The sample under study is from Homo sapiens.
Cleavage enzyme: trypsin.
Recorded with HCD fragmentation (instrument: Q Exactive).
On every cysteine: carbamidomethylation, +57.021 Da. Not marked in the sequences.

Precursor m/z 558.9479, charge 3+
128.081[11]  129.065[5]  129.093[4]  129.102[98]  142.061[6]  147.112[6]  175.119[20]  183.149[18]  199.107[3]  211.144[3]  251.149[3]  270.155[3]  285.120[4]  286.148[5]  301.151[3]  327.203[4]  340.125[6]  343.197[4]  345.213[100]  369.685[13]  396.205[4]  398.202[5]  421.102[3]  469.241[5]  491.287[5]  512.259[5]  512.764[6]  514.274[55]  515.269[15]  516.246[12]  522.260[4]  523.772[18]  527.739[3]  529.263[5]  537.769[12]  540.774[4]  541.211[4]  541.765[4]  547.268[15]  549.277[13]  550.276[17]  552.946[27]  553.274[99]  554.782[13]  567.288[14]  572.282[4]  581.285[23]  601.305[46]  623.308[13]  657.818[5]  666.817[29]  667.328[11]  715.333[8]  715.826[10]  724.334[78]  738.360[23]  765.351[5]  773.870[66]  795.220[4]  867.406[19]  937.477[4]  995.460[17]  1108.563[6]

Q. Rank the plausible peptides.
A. KVDSHLQEHSPNQR
Estimated probability: 99%

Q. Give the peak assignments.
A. 175.119 [y1], 211.144 [b2-17], 251.149 [int HL], 286.148 [y2-17], 301.151 [y5^2], 340.125 [int DSH], 343.197 [b3], 369.685 [y6^2], 396.205 [b7-17^2], 469.241 [b8^2], 514.274 [y4], 516.246 [y13^3], 529.263 [b9-17^2], 537.769 [b9^2], 549.277 [b5-18], 552.946 [prec-18^3], 553.274 [prec-17^3], 554.782 [y9^2], 567.288 [b5], 572.282 [b10-18^2], 581.285 [b10^2], 601.305 [y5], 623.308 [y10^2], 657.818 [y11-18^2], 666.817 [y11^2], 715.333 [y12-18^2], 715.826 [y12-17^2], 724.334 [y12^2], 738.360 [y6], 765.351 [y13-17^2], 773.870 [y13^2], 867.406 [y7], 937.477 [b8], 995.460 [y8], 1108.563 [y9]